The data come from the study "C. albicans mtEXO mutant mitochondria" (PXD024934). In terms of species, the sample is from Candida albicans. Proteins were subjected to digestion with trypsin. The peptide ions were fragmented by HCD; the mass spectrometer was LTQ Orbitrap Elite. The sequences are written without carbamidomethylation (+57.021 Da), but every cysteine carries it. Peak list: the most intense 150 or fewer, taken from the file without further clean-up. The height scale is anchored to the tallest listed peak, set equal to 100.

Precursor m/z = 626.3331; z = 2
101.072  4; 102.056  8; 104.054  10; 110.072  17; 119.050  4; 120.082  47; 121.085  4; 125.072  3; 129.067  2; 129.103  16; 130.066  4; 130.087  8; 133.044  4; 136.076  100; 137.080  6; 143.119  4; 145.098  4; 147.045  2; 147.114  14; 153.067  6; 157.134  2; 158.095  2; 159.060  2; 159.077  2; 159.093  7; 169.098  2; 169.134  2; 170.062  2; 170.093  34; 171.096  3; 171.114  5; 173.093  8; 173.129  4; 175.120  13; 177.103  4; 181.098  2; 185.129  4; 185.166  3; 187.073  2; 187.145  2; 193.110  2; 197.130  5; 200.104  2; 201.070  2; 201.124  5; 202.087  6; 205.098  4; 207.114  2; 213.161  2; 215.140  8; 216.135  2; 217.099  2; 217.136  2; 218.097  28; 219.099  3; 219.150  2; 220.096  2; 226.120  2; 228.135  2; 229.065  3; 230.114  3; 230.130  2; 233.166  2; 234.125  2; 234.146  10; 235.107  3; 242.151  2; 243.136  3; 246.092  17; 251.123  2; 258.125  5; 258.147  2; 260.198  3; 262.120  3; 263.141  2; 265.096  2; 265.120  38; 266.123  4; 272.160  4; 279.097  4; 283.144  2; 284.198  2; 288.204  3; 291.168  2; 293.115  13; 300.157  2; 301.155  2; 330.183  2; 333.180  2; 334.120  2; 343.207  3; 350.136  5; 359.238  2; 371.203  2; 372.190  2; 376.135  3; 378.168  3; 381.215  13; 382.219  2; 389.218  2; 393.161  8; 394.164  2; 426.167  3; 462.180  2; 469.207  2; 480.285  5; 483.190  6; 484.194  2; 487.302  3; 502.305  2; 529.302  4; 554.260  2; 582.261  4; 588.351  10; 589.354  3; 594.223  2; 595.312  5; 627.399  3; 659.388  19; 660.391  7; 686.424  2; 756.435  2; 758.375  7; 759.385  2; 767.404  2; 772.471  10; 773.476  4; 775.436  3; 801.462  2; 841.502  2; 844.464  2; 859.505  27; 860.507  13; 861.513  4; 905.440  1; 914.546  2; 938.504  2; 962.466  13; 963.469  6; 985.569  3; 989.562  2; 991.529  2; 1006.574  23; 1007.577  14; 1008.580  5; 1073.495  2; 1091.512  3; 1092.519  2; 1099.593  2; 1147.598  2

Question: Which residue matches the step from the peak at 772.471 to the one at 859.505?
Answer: Difference 87.034, in line with serine (S) (residue mass 87.032).

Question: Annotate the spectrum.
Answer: 101.072 Q immonium, 104.054 M immonium, 120.082 F immonium, 121.085 F immonium M+1, 158.095 y1-NH3, 175.120 y1, 218.097 a2, 219.099 a2 M+1, 229.065 b2-NH3, 246.092 b2, 272.160 internal SLA, 283.144 internal ATQ-H2O, 288.204 y2, 301.155 internal ATQ, 359.238 y3, 372.190 internal ATQA, 376.135 b3-NH3, 393.161 b3, 394.164 b3 M+1, 462.180 b4-H2O, 487.302 y4, 588.351 y5, 589.354 y5 M+1, 659.388 y6, 660.391 y6 M+1, 772.471 y7, 773.476 y7 M+1, 859.505 y8, 860.507 y8 M+1, 861.513 y8 M+2, 1006.574 y9, 1007.577 y9 M+1, 1008.580 y9 M+2

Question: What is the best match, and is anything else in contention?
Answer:
#1 NMFSLATQAIR (firm)

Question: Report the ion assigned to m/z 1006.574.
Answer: The identity of the m/z 1006.574 peak is y9: the last 9 residues (FSLATQAIR), charge 1+.